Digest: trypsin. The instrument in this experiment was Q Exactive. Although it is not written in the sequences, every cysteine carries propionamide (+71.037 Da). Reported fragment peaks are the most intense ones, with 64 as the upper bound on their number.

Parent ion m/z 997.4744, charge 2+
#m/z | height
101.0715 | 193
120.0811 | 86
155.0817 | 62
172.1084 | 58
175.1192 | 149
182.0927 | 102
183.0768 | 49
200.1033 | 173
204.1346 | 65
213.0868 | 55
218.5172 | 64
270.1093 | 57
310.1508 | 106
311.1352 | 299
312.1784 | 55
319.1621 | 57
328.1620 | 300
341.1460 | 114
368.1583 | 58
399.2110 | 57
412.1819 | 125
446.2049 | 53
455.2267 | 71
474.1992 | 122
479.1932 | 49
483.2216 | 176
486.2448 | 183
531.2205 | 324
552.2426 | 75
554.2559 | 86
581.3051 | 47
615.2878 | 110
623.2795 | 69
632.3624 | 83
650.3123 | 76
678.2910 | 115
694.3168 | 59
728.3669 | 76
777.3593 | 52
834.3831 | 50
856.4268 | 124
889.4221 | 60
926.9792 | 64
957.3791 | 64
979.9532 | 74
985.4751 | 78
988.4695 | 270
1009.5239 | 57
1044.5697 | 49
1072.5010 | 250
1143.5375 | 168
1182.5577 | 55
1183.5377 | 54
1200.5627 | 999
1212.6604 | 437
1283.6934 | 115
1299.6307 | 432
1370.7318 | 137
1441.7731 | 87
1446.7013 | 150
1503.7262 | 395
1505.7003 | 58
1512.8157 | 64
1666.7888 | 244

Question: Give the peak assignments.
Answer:
1200.5627  y11
1299.6307  y12
1503.7262  y14
531.2205  b5-NH3
328.1620  b3
311.1352  b3-NH3
988.4695  parent-H2O 2+
1072.5010  y9
1666.7888  y15
101.0715  a1
486.2448  y4
200.1033  b2
1143.5375  y10
1446.7013  y13
175.1192  y1
856.4268  y7
474.1992  b4-NH3
678.2910  b6-NH3
615.2878  y5
310.1508  b3-H2O
182.0927  b2-H2O
120.0811  imm(F)
985.4751  y8
728.3669  y6
650.3123  y12 2+
889.4221  y16-NH3 2+
172.1084  a2
368.1583  internal-YGF
399.2110  y3
312.1784  y2
1182.5577  y11-H2O
1183.5377  y11-NH3
777.3593  b7-NH3
834.3831  b8-NH3
183.0768  b2-NH3

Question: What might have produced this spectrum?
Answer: QAQYGFVGASEQLESSHR
Estimated confidence: 0.99
Looks chimeric with: AAPDGAAASAPAGQQVSLLDGK, 2+, precursor 998.02. Ions: y2 204.1346, y3 319.1621, b5 412.1819, b6 483.2216, b7 554.2559, y6 632.3624, y10 1044.5697, y12 1212.6604, y13 1283.6934, y14 1370.7318, y15 1441.7731